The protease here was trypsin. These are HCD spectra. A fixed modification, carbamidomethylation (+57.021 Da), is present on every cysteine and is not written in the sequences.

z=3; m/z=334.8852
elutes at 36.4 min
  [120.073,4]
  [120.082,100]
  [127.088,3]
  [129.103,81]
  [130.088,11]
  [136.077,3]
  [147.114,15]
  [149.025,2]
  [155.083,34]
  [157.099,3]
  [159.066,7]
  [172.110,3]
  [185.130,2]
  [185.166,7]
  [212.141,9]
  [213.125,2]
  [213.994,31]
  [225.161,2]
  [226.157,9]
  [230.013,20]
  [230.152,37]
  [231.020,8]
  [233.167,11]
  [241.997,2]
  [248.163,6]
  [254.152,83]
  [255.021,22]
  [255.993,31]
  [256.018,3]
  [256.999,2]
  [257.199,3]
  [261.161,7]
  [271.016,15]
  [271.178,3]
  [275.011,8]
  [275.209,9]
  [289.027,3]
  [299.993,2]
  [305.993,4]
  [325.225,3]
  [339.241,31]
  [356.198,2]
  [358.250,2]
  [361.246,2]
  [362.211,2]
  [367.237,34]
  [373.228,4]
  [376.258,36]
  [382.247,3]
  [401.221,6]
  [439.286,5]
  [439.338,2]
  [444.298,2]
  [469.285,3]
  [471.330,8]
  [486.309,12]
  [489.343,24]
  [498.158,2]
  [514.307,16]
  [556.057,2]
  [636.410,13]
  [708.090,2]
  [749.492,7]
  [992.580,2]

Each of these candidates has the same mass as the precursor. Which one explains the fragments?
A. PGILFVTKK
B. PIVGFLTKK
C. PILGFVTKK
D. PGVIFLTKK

The answer is PGVIFLTKK, option D. Matching b and y ions: 4 for A, 7 for B, 3 for C and 10 for D.

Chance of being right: 0.99
Labelled peaks:
y1: 147.114
y2: 275.209
y3: 376.258
y4: 489.343
y5: 636.410
y6: 749.492
b2: 155.083
b3: 254.152
b4: 367.237
b5: 514.307
y1-H2O: 129.103
y1-NH3: 130.088
y2-H2O: 257.199
y3-H2O: 358.250
y4-H2O: 471.330
a2: 127.088
a3: 226.157
a4: 339.241
a5: 486.309
int GV: 157.099
int TK-H2O: 212.141
int TK: 230.152
int IF-CO: 233.167
int IF: 261.161
int FLT: 362.211
Imm-F: 120.082